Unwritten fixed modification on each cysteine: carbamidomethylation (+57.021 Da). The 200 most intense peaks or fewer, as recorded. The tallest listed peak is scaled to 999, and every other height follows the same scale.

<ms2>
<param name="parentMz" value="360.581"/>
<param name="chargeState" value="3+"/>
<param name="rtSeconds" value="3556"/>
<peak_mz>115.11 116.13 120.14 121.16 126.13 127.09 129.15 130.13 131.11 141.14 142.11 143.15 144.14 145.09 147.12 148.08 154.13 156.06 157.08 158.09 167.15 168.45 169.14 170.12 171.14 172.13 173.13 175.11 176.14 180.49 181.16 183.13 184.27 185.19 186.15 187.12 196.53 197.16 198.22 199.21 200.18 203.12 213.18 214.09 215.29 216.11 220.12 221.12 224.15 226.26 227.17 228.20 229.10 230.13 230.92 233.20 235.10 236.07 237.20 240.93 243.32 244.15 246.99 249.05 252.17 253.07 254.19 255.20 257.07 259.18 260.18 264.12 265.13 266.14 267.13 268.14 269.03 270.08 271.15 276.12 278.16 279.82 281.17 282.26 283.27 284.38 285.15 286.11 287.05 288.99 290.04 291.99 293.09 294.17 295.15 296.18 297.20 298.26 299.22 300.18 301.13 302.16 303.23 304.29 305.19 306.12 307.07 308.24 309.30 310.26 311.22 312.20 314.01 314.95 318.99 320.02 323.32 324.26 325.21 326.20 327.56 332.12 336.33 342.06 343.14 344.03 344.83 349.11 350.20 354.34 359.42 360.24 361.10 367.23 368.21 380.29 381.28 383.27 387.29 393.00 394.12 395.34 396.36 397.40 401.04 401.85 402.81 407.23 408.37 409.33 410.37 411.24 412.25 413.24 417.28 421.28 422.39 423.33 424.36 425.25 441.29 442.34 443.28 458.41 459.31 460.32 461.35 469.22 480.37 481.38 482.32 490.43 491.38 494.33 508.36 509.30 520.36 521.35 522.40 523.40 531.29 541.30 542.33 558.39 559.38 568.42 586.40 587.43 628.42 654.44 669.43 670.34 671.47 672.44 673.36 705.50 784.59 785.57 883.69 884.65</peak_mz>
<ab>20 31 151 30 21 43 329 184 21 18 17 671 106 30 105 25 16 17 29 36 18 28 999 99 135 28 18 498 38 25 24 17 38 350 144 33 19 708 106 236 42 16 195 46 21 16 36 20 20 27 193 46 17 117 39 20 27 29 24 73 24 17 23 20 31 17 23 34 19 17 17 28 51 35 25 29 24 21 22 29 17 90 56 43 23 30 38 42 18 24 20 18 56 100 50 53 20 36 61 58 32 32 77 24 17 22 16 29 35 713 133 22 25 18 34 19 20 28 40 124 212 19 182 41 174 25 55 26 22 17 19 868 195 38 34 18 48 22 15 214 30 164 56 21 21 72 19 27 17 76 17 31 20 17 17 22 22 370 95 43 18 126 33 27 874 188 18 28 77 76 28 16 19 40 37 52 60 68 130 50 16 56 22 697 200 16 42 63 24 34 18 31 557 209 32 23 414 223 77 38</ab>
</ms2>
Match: VPVLLVVGKR
P(correct): 99%
Could also be: none
PTMs: none; Chemical formula: C51H94N14O11; Theoretical neutral mass: 1078.7226 Da; Bond coverage: 7 of 9; Residues whose order the peaks leave open: V1-P2, V7-G8
Annotation: y1 175.11; y2 303.23; y4 459.31; y4++ 230.13; y5 558.39; y5++ 279.82; y6 671.47; y6++ 336.33; y7 784.59; y7++ 393.00; y8 883.69; y8++ 442.34; b2 197.16; b3 296.18; b4 409.33; b5 522.40; a2 169.14; b4 isotope 410.37; y4 isotope 460.32; b5 isotope 523.40; y5 isotope 559.38; y6 isotope 672.44; y7 isotope 785.57; y8 isotope 884.65

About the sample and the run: Species listed for the study: Rhizobium sp. Leaf68 and Sphingomonas sp. Leaf257. The digestion used trypsin. Instrument: Orbitrap Fusion, HCD. Fragment masses are of low resolution, good to about 0.5 m/z.